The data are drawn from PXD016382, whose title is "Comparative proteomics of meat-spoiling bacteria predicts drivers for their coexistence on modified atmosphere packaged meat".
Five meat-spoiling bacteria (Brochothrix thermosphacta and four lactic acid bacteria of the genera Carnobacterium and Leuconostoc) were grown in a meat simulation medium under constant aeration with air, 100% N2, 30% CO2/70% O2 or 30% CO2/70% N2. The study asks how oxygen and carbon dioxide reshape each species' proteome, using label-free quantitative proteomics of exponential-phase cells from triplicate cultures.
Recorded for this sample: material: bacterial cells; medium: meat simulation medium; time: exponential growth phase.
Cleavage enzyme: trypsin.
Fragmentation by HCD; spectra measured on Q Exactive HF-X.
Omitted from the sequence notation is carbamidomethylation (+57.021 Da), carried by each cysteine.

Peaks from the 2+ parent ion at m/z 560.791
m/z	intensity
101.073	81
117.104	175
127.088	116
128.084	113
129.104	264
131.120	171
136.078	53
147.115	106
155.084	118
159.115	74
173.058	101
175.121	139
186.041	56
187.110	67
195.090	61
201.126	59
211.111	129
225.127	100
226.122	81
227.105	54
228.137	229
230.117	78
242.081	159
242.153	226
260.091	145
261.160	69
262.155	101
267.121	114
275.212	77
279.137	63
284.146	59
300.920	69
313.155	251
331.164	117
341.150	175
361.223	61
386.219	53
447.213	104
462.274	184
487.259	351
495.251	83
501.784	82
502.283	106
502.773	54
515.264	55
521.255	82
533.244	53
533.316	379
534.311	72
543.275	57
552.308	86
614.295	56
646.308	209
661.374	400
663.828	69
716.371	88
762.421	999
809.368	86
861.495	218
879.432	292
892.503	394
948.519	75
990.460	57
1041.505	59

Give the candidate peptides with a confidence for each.
GN(+0.98)SVTQATVSR (high)

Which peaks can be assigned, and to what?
{"101.073": "immonium Q", "173.058": "b2", "175.121": "y1", "242.081": "b3-H2O", "260.091": "b3", "262.155": "y2", "341.150": "b4-H2O", "361.223": "y3", "462.274": "y4", "533.316": "y5", "661.374": "y6", "762.421": "y7", "861.495": "y8", "948.519": "y9"}

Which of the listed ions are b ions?
b2 and b3.

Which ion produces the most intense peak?
That's y7 at m/z 762.421, in other words the last 7 residues (TQATVSR), charge 1+.

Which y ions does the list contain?
y1, y2, y3, y4, y5, y6, y7, y8 and y9.

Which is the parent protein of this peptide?
Arginine repressor (argR, A0A1D2LVQ4, Brochothrix thermosphacta), residues 33 to 43.